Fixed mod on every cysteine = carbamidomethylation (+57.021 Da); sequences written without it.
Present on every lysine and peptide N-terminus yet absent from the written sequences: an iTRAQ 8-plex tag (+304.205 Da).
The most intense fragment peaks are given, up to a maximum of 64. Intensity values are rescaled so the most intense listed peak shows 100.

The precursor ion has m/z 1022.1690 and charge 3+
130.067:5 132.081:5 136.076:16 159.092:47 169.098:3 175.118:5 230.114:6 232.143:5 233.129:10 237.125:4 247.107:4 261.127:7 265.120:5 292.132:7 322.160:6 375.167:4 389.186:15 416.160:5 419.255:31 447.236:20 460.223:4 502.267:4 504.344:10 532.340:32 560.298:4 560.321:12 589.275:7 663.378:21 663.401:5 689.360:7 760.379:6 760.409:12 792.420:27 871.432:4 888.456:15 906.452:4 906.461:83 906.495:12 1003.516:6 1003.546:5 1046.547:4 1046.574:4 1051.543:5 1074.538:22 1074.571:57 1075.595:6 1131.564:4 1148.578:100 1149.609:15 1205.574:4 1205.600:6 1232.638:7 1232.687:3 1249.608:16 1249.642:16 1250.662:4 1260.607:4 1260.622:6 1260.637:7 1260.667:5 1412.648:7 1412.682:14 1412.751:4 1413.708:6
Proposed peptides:
1) NIMENPAWYTQYTPYQAEISQGR (very high, 99%)
Mods: only the fixed ones
Molecular formula: C130[13C]7H202N35[15N]O42S
Calculated monoisotopic mass: 3063.4703 Da
Error: +4.8 ppm
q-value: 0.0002
Protein match: Glycine cleavage system P protein (Ahy_B06g085827, A0A444YVR3)
Species: Arachis hypogaea
Peak identities: 136.08 -> immonium Y, 159.09 -> immonium W, 169.10 -> internal-PA, 175.12 -> y1, 230.11 -> internal-TQ, 232.14 -> y2, 237.13 -> internal-YT-CO, 247.11 -> internal-YT-H2O, 265.12 -> internal-YT, 292.13 -> internal-QY, 419.26 -> b1, 447.24 -> y4, 460.22 -> internal-PYQA, 504.34 -> a2, 532.34 -> b2, 560.32 -> y5, 663.38 -> b3, 689.36 -> y6, 760.41 -> y7, 792.42 -> b4, 871.43 -> y8-NH3, 888.46 -> y8, 906.46 -> b5, 1003.52 -> b6, 1074.57 -> b7, 1131.56 -> y10-NH3, 1148.58 -> y10, 1232.64 -> a8, 1249.61 -> y11, 1260.64 -> b8, 1412.68 -> y12

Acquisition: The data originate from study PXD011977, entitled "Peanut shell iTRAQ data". Source species: Arachis hypogaea. Conditions of this sample: run type: fraction series; material: shell; extract: high-pH reversed-phase peptide fraction; itraq channels: mixed treatment conditions. Protease used: trypsin. The instrument in this experiment was TripleTOF 5600.